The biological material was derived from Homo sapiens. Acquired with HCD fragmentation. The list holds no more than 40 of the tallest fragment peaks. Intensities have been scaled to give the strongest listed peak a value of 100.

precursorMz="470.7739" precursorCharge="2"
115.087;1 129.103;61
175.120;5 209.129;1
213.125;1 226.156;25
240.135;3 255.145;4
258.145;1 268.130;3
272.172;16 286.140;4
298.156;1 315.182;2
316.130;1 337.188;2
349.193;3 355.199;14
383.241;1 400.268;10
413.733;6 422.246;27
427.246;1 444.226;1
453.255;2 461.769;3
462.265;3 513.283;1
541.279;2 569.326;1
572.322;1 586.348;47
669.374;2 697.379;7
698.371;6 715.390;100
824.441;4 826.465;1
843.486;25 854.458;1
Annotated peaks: y1 at 175.120; b2-NH3 at 209.129; b2 at 226.156; int(KE-H2O) at 240.135; y2-NH3 at 255.145; int(KE) at 258.145; y2 at 272.172; int(WK) at 315.182; int(EW) at 316.130; b3-H2O at 337.188; y5-H2O^2 at 349.193; b3 at 355.199; y3-NH3 at 383.241; y3 at 400.268; y6-NH3^2 at 413.733; y6^2 at 422.246; int(KEW) at 444.226; p-H2O^2 at 461.769; p-NH3^2 at 462.265; a4 at 513.283; b4 at 541.279; y4-NH3 at 569.326; int(KEWK) at 572.322; y4 at 586.348; b5 at 669.374; y5-H2O at 697.379; y5 at 715.390; y6-NH3 at 826.465; y6 at 843.486
Candidates:
  PKEWKPR - 0.99
PTMs: none
Formula: C44H69N13O10
Observed mass: 939.533 Da